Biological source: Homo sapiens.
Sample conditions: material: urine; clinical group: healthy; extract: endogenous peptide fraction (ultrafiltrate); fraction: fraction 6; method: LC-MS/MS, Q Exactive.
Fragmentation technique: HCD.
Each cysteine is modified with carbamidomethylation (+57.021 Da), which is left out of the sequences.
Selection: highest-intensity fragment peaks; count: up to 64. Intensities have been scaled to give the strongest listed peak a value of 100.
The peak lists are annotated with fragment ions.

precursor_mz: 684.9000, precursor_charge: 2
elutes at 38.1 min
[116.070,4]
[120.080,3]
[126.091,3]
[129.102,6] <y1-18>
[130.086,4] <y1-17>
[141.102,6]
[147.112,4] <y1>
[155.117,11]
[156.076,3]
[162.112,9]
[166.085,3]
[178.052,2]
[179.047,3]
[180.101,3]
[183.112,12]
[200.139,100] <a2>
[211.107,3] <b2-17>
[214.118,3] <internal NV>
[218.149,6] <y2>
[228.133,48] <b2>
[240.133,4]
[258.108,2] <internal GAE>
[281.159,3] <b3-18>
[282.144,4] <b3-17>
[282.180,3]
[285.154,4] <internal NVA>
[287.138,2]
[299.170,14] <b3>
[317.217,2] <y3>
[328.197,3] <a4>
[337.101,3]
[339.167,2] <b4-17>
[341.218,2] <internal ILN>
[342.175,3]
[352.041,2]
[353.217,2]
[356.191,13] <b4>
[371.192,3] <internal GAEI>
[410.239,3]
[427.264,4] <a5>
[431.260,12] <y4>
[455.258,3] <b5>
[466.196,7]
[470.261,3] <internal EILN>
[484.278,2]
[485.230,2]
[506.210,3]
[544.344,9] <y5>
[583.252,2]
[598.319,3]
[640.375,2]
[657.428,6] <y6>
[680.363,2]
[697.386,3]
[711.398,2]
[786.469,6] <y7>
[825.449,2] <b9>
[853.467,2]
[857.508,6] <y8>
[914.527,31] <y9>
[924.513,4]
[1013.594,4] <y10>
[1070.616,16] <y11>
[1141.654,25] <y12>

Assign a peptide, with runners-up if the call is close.
NIAGVGAEILNVAK 0.99

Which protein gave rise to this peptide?
Collagen alpha-1(XVIII) chain (COL18A1, P39060), residues 106 to 119.

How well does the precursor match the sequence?
The calculated m/z equals 684.8959; accordingly, the error equals +6.0 ppm.